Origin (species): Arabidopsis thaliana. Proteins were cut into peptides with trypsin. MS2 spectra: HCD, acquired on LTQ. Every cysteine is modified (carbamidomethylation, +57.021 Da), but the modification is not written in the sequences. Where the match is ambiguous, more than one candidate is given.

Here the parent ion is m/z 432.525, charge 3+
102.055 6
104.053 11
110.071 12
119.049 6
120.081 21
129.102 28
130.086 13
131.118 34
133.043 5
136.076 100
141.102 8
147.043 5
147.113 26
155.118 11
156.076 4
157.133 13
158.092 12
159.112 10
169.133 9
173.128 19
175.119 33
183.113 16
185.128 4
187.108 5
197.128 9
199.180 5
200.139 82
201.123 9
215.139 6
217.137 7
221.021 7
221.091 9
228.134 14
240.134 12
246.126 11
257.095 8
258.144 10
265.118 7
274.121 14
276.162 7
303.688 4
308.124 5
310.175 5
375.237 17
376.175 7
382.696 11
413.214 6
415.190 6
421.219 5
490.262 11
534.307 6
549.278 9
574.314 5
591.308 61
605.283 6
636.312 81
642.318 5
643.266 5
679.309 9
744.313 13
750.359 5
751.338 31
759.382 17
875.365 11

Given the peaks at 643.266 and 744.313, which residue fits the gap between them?
The residue matching the gap of 101.047 is threonine (T), residue mass 101.048.

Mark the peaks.
136.076  Imm-Y
129.102  y1-H2O+
147.113  y1+
130.086  y1-NH3+
744.313  y6+
110.071  Imm-H
875.365  y7+
104.053  Imm-M
258.144  y2-H2O+
221.091  b2+
102.055  Imm-E
413.214  y3+
643.266  y5+
308.124  b3+

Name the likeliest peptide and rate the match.
YGSLMTDDHEK
P(correct): 99%
Could also be: none close

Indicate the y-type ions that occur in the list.
y1, y3, y5, y6 and y7.

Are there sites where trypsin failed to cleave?
None present.

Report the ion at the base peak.
The signal at m/z 136.076 is annotated Imm-Y: the immonium ion of tyrosine.